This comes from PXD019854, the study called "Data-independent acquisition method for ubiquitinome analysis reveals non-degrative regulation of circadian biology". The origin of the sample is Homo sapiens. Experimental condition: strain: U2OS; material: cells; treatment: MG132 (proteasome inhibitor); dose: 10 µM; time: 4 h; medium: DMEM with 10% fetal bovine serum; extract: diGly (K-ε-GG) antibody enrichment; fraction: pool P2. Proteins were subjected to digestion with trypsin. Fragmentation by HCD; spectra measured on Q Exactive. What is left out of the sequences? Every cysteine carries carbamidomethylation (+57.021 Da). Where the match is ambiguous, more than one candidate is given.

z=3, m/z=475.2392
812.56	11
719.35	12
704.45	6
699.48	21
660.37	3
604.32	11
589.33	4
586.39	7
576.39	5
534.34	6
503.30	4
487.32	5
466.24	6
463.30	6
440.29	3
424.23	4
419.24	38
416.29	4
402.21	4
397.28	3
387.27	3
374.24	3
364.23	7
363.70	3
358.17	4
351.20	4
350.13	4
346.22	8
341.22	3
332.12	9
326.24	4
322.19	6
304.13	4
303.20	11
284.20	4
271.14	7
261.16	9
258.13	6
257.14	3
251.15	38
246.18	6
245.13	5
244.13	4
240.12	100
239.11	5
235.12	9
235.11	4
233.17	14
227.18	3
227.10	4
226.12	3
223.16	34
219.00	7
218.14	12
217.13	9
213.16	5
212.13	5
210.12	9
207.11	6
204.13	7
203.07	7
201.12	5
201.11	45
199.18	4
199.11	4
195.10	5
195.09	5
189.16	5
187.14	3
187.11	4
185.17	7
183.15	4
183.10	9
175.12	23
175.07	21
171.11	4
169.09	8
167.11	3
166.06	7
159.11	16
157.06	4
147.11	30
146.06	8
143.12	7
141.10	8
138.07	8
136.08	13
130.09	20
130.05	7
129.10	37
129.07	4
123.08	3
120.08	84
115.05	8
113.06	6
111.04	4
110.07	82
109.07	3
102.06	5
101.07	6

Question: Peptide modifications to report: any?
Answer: Yes, it bears a diglycine remnant of ubiquitin on K5.

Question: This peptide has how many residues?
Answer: It has 11 residues.

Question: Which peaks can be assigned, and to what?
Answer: [(175.12, "y1 +R"), (322.19, "y2 +F"), (419.24, "y3 +P"), (210.12, "y3++"), (604.32, "y5 +GQ"), (719.35, "y6 +D"), (203.07, "b2 +DS"), (350.13, "b3 +F"), (402.21, "y3-NH3"), (332.12, "b3-H2O"), (175.07, "a2"), (503.30, "int(FLK[GG])"), (101.07, "imm(Q)"), (120.08, "imm(F)")]

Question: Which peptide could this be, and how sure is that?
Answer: DSFLK[GG]DGQPFR - near certain, 99%
Likely also present: HLIVAIGVK (2+, m/z 475.31): y1 147.11, y2 246.18, b2 251.15, y3 303.20, b3 364.23, y4 416.29, b4 463.30, y5 487.32, b5 534.34, y6 586.39, y7 699.48, b7 704.45, y8 812.56